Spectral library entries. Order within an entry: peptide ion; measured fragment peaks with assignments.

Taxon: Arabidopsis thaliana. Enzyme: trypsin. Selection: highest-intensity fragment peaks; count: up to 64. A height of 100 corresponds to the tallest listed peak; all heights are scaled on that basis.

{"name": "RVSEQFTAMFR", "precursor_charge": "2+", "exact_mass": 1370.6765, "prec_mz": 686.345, "masses": [157.107, 158.091, 169.133, 171.646, 175.118, 187.106, 190.098, 201.124, 211.157, 231.112, 239.150, 251.120, 256.176, 305.160, 322.187, 415.711, 424.715, 436.200, 444.256, 451.229, 453.227, 472.251, 524.263, 583.278, 591.995, 600.310, 625.310, 655.823, 656.826, 664.332, 668.823, 677.831, 692.714, 719.380, 747.376, 772.377, 804.402, 820.425, 830.413, 848.423, 891.469, 900.437, 902.434, 919.460, 944.486, 992.572, 1005.482, 1022.502, 1033.476, 1050.501, 1116.506, 1129.032, 1153.544, 1169.575, 1197.579, 1215.580, 1312.638, 1417.353], "heights": [5, 4, 1, 2, 18, 1, 4, 1, 8, 1, 2, 1, 1, 13, 1, 4, 1, 5, 2, 3, 1, 8, 2, 2, 1, 6, 2, 1, 2, 6, 3, 100, 1, 1, 5, 5, 2, 2, 4, 5, 6, 13, 2, 18, 1, 1, 1, 7, 3, 23, 18, 1, 1, 14, 14, 22, 10, 1], "label": ["y1-H2O", "y1-NH3", "", "", "y1", "internal VS", "", "", "", "", "b2-NH3", "", "b2", "y2-NH3", "y2", "b7-H2O^2+", "b7^2+", "y3-NH3", "a4", "b8-H2O^2+", "y3", "b4", "y4", "b5-NH3", "", "b5", "y5", "", "", "", "", "precursor-NH3^2+", "", "a6", "b6", "y6", "", "a7", "b7-H2O", "b7", "a8", "y7", "b8-NH3", "b8", "", "", "", "a9", "b9-NH3", "b9", "y9", "", "", "a10", "b10", "y10", "", ""]}
Confidence in the match: 0.99